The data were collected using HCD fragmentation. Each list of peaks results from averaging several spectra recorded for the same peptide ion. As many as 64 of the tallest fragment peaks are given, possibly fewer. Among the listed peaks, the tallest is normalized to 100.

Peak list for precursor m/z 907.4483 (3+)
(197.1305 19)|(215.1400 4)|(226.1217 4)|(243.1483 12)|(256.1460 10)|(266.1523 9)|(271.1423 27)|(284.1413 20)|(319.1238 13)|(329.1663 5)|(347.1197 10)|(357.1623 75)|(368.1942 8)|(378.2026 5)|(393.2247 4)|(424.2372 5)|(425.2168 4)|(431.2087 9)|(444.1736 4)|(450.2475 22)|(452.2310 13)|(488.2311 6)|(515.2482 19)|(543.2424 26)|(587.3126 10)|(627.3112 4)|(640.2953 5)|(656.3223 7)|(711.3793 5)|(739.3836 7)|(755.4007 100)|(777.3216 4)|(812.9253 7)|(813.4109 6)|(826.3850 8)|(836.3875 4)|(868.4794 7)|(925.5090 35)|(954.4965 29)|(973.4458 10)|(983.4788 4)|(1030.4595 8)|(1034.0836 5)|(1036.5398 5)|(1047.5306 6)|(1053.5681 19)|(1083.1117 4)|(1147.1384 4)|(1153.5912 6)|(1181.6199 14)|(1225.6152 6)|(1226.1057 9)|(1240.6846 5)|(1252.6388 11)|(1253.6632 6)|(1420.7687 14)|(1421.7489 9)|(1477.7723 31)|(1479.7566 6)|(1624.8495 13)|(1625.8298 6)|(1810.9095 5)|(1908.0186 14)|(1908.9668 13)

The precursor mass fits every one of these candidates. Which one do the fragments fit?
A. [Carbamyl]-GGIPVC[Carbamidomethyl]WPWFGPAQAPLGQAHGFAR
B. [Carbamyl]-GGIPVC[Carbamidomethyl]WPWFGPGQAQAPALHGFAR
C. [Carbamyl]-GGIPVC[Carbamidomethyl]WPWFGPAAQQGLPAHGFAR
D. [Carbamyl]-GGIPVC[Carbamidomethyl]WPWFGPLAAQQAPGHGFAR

Answer: C, [Carbamyl]-GGIPVC[Carbamidomethyl]WPWFGPAAQQGLPAHGFAR. Matched ions (b and y): 18 for A, 17 for B, 23 for C and 17 for D.

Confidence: 99%
Peak identities: 393.22 [y3], 450.25 [y4], 587.31 [y5], 755.40 [y7], 378.20 [y7++], 868.48 [y8], 925.51 [y9], 1053.57 [y10], 1181.62 [y11], 1252.64 [y12], 1420.77 [y14], 1477.77 [y15], 739.38 [y15++], 1624.85 [y16], 812.93 [y16++], 1810.91 [y17], 1908.02 [y18], 954.50 [y18++], 1047.53 [y19++], 1225.62 [y22++], 271.14 [b3], 368.19 [b4], 627.31 [b6], 1036.54 [y10-NH3], 243.15 [a3], 197.13 [internal-PV], 226.12 [internal-GPA], 256.15 [internal-WP-CO], 284.14 [internal-WP], 319.12 [internal-C[Carbamidomethyl]W-CO], 347.12 [internal-C[Carbamidomethyl]W], 357.16 [internal-PVC[Carbamidomethyl]], 431.21 [internal-PWF], 444.17 [internal-C[Carbamidomethyl]WP], 488.23 [internal-PWFG], 543.24 [internal-PVC[Carbamidomethyl]W], 640.30 [internal-PVC[Carbamidomethyl]WP], 656.32 [internal-PWFGPA], 826.39 [internal-PVC[Carbamidomethyl]WPW], 1226.11 [y22++ isotope], 1421.75 [y14 isotope], 1625.83 [y16 isotope]